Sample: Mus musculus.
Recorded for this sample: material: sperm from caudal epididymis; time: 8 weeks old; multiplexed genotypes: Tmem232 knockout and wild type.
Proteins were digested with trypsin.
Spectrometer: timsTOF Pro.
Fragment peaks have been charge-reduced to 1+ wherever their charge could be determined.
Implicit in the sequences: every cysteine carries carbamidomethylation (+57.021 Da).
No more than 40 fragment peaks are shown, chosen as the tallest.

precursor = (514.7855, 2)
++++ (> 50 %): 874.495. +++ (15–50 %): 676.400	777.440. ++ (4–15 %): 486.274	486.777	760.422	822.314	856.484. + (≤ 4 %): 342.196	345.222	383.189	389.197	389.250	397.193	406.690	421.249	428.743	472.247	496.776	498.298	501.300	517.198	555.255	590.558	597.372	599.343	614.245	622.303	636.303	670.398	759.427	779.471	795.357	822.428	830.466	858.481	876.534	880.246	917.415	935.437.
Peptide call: GPPTSTVLTR (almost certain)
Modifications: none; Elemental formula: C44H77N13O15; Monoisotopic mass: 1027.5662 Da; Matched intensity: 68%; Bond coverage: 5 of 9; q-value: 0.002; From protein: Pyruvate dehydrogenase E1 component subunit alpha, testis-specific form, mitochondrial (Pdha2, P35487); Cleavage: one end was not made by the enzyme
Ions assigned: 389.250 = y3; 676.400 = y6; 777.440 = y7; 874.495 = y8; 486.274 = y9^2+; 759.427 = y7-18; 760.422 = y7-17; 856.484 = y8-18; 428.743 = y8-18^2+; 383.189 = int PPTS